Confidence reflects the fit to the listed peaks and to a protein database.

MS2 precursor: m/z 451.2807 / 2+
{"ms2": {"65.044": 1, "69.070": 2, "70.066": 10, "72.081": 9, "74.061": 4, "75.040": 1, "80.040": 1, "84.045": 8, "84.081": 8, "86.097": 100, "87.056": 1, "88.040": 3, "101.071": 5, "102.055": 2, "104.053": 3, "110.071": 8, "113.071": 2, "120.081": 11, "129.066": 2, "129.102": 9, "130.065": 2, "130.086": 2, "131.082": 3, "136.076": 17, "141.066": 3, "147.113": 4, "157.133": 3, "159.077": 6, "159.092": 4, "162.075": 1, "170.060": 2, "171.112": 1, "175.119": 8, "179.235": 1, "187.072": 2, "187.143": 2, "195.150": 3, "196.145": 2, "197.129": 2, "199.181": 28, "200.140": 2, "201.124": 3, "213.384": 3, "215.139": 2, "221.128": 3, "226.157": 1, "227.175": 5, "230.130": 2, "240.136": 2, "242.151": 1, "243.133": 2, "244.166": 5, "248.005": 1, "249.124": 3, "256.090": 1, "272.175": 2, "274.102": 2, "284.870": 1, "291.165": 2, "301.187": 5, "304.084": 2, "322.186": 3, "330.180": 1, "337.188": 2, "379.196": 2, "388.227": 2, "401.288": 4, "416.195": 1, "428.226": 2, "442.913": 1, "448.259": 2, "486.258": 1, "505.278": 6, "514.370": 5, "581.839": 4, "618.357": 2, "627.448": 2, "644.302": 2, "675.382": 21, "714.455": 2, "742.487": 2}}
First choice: LIGIGFGPK
Reliability: 99%
Modifications: none; Cleavages seen: 7 of 8; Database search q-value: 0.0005; Precursor neutral mass: 900.547 Da
Interpreted peaks: immonium P = 70.066; immonium K-NH3 = 84.081; immonium L/I = 86.097; immonium F = 120.081; y1-H2O+ = 129.102; y1-NH3+ = 130.086; y1+ = 147.113; int. IG = 171.112; a2+ = 199.181; y2-H2O+ = 226.157; b2+ = 227.175; y2+ = 244.166; y3+ = 301.187; y4+ = 448.259; y5+ = 505.278; y6+ = 618.357; y7+ = 675.382

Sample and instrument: The biological source of the sample is Maribacter sp. MAR_2009_72. Conditions of this sample: strain: MAR_2009_72 (DSM 29384); material: cells; medium: HaHa_100V with 0.3 g/L casamino acids; treatment: galactose; dose: 2 g/L; time: harvest at OD600 0.25. Proteins were cut into peptides with trypsin. Data were collected with HCD fragmentation on Q Exactive HF.